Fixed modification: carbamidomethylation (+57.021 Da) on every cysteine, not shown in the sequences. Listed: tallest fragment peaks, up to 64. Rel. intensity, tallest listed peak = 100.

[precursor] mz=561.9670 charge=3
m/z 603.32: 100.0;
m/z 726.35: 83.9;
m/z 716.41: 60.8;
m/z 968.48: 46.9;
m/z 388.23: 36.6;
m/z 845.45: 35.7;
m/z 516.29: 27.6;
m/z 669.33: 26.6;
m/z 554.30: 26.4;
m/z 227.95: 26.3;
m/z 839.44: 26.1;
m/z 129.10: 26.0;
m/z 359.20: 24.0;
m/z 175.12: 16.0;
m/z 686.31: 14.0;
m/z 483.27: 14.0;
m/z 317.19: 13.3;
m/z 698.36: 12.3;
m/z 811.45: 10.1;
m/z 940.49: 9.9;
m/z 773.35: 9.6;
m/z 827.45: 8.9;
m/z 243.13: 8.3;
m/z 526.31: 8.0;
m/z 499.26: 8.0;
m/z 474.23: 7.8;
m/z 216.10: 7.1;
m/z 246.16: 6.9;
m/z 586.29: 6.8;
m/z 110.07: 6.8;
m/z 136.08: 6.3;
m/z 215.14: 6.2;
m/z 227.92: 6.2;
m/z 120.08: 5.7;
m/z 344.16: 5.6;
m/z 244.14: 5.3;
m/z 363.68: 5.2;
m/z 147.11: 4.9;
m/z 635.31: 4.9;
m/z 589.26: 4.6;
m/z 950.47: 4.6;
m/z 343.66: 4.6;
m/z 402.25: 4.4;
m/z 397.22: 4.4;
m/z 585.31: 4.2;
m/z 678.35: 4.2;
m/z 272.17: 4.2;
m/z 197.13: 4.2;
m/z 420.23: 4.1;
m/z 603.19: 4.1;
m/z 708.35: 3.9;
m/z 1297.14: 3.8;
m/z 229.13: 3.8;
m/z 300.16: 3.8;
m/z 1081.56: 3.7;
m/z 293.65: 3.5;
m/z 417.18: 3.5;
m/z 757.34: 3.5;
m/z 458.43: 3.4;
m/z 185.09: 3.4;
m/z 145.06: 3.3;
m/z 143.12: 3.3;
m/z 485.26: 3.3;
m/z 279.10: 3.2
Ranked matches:
1. SRAPAADGLELSQAAAR [99%]
Modifications: none
Precursor mass error: +5.4 ppm
Bond coverage: 13 of 16
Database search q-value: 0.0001
Protein: Alpha-internexin (Ina, A0AAX6Q651)
Residues: 61-77
Order not fixed by the main ion series: S1-R2, A3-A5
Ion assignments: 175.12 is y1, 246.16 is y2, 317.19 is y3, 388.23 is y4, 516.29 is y5, 603.32 is y6, 716.41 is y7, 845.45 is y8, 244.14 is b2, 483.27 is b5, 554.30 is b6, 669.33 is b7, 726.35 is b8, 363.68 is b8 2+, 839.44 is b9, 420.23 is b9 2+, 968.48 is b10, 1081.56 is b11, 229.13 is y2-NH3, 300.16 is y3-NH3, 499.26 is y5-NH3, 585.31 is y6-H2O, 586.29 is y6-NH3, 293.65 is y6-NH3 2+, 827.45 is y8-H2O, 950.47 is b10-H2O, 526.31 is a6, 811.45 is a9, 940.49 is a10, 215.14 is LE-CO internal, 216.10 is SQ internal, 243.13 is LE internal

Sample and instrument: Species listed for the study: Mus musculus and Heterocephalus glaber. Sample details: extract: in-gel tryptic digest. The sample was digested using trypsin. The fragmentation method was HCD, and the measurements were made on Orbitrap Exploris 480.